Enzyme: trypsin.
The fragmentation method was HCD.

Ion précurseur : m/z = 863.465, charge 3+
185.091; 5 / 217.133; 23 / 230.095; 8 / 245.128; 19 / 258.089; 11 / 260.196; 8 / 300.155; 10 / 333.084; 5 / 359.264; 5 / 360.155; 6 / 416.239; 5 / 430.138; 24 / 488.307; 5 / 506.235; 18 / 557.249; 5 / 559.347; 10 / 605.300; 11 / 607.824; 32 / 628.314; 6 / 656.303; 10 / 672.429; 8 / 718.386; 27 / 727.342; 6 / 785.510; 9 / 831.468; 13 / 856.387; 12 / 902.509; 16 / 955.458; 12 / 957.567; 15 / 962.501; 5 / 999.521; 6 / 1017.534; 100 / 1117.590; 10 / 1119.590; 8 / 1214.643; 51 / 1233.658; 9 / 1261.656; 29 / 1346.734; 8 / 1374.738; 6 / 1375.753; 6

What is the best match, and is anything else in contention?
SRFDVILADPFIPC(cam)GDLLAEVLK
Assignment confidence: 0.99

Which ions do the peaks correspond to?
internal-PF-CO 217.13
internal-PC(cam)-CO 230.10
internal-PF 245.13
internal-PC(cam) 258.09
y2 260.20
internal-LAD 300.16
internal-C(cam)GD 333.08
y3 359.26
internal-DPF 360.16
b7^2 416.24
internal-PC(cam)GD 430.14
y4 488.31
b4 506.24
y5 559.35
b5 605.30
y11^2 607.82
internal-PC(cam)GDLL 656.30
y6 672.43
b6 718.39
y7 785.51
b7 831.47
b8 902.51
y9 957.57
b9-H2O 999.52
b9 1017.53
y10 1117.59
y11 1214.64
a11 1233.66
b11 1261.66
b12 1374.74
b12+i 1375.75